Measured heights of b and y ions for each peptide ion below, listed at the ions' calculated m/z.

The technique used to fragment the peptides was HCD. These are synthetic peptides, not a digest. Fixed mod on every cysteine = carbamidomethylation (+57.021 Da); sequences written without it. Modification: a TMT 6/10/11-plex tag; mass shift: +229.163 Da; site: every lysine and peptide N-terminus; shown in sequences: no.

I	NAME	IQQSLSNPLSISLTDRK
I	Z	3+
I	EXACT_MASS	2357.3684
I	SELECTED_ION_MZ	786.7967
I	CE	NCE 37
mass | norm. int. | assignment
--- | --- | ---
1827.0061 | 3 | b15
1559.8954 | 6 | y12
1472.8634 | 6 | y11
1358.8204 | 23 | y10
1297.7313 | 3 | b10
1261.7677 | 6 | y9
1210.6993 | 3 | b9
1148.6836 | 26 | y8
1061.6516 | 11 | y7
1008.5680 | 23 | y16++
1000.5625 | 74 | b7
992.0573 | 6 | b16++
948.5676 | 26 | y6
944.5387 | 11 | y15++
886.5195 | 26 | b6
880.5094 | 17 | y14++
861.5355 | 9 | y5
836.9934 | 9 | y13++
799.4875 | 23 | b5
780.4514 | 17 | y12++
748.4515 | 9 | y4
736.9354 | 11 | y11++
686.4034 | 37 | b4
679.9139 | 40 | y10++
647.4038 | 6 | y3
631.3875 | 3 | y9++
599.3714 | 29 | b3
574.8455 | 9 | y8++
532.3768 | 31 | y2
531.3295 | 6 | y7++
474.7874 | 6 | y6++
471.3128 | 40 | b2
431.2714 | 3 | y5++
376.2757 | 26 | y1
343.2543 | 60 | b1
324.2055 | 3 | y3++
266.6920 | 100 | y2++

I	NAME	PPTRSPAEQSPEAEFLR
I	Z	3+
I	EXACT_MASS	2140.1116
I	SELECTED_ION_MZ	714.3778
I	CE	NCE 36
mass | norm. int. | assignment
--- | --- | ---
1460.7015 | 15 | y13
1373.6696 | 19 | y12
1280.6797 | 9 | b10
1205.5797 | 14 | y10
1076.5371 | 27 | y9
984.0072 | 40 | b16++
948.4785 | 57 | y8
927.4652 | 33 | b15++
907.9552 | 28 | y16++
861.4465 | 78 | y7
853.9310 | 100 | b14++
789.4097 | 28 | b13++
764.3937 | 17 | y6
753.8911 | 49 | b12++
689.3698 | 5 | b11++
640.8434 | 49 | b10++
635.3511 | 42 | y5
597.3275 | 28 | b9++
564.3140 | 4 | y4
533.2982 | 39 | b8++
525.3234 | 4 | b3
474.7429 | 3 | y8++
468.7769 | 8 | b7++
435.2714 | 29 | y3
431.2269 | 23 | y7++
384.7319 | 12 | b5++
341.2159 | 26 | b4++
327.2230 | 4 | b1
288.2030 | 7 | y2
175.1190 | 97 | y1

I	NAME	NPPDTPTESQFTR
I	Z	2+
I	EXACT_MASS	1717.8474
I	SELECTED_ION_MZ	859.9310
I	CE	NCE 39
mass | norm. int. | assignment
--- | --- | ---
1375.6488 | 8 | y12
1278.5961 | 9 | y11
1181.5433 | 8 | y10
1081.5364 | 1 | b8
1066.5164 | 32 | y9
965.4687 | 31 | y8
952.4937 | 2 | b7
868.4159 | 8 | y7
767.3682 | 8 | y6
754.3933 | 16 | b5
688.3281 | 2 | y12++
653.3456 | 27 | b4
638.3256 | 35 | y5
591.2753 | 5 | y10++
551.2936 | 6 | y4
483.2380 | 1 | y8++
441.2659 | 11 | b2
423.2350 | 8 | y3
344.2131 | 100 | b1
276.1666 | 9 | y2
175.1190 | 36 | y1

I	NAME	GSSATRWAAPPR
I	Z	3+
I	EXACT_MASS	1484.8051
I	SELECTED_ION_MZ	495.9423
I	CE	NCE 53
mass | norm. int. | assignment
--- | --- | ---
697.3780 | 7 | y6
633.3405 | 13 | b5
532.2928 | 35 | b4
511.2987 | 13 | y5
488.2641 | 5 | b7++
461.2557 | 53 | b3
440.2616 | 14 | y4
395.2245 | 32 | b6++
374.2237 | 35 | b2
369.2245 | 25 | y3
287.1917 | 23 | b1
272.1717 | 24 | y2
256.1530 | 11 | y5++
175.1190 | 100 | y1

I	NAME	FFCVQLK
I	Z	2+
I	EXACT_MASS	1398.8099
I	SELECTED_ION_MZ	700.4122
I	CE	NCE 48
mass | norm. int. | assignment
--- | --- | ---
1023.5859 | 2 | y6
911.4647 | 12 | b5
876.5175 | 4 | y5
783.4061 | 14 | b4
716.4868 | 6 | y4
684.3377 | 50 | b3
617.4184 | 15 | y3
524.3070 | 43 | b2
489.3598 | 28 | y2
377.2386 | 100 | b1
376.2757 | 55 | y1